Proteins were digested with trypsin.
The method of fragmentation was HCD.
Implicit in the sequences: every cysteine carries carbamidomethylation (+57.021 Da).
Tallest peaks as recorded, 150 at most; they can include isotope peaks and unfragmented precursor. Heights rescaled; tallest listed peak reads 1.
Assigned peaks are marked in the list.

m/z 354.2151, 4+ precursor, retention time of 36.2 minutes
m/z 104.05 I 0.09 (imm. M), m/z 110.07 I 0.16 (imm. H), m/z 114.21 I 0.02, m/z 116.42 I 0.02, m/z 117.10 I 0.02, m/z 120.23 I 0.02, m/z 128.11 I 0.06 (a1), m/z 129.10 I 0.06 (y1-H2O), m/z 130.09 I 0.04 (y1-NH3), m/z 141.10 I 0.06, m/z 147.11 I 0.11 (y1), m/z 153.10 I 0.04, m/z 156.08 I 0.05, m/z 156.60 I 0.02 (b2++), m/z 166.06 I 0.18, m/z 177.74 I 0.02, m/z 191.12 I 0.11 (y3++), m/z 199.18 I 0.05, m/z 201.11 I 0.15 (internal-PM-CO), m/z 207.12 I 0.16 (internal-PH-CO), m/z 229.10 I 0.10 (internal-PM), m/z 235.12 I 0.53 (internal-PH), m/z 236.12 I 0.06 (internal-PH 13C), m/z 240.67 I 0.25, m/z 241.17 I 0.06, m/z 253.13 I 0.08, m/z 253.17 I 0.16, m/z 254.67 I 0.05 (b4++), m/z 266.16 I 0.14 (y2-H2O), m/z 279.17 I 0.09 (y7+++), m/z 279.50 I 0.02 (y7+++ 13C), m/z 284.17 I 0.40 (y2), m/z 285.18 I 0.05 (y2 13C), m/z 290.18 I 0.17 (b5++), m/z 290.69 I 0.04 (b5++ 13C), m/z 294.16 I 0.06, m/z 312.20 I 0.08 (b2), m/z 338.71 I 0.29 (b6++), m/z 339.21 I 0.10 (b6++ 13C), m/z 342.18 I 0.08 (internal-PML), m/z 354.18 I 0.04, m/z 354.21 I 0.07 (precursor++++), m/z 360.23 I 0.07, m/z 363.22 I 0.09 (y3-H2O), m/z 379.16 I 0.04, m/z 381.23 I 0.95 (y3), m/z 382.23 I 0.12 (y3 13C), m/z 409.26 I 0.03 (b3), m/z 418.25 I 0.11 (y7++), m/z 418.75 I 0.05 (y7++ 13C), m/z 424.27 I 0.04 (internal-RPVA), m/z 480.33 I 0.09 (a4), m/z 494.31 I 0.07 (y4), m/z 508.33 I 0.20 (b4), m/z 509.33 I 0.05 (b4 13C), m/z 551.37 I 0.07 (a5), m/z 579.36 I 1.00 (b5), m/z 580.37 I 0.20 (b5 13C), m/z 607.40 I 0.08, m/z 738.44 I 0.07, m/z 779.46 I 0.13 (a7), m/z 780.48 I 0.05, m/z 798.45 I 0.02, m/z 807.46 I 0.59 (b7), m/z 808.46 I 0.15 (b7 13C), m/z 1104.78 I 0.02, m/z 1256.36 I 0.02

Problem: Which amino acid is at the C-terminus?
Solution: Lysine, written K.

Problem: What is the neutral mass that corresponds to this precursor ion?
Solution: Applying (m/z − 1.00728) × 4 yields 1412.831 Da.

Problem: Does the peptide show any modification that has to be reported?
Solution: Yes, report acetylation on the N-terminus.

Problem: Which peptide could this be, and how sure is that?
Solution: (+42.01)-LRPVAPMLIPHK (0.99)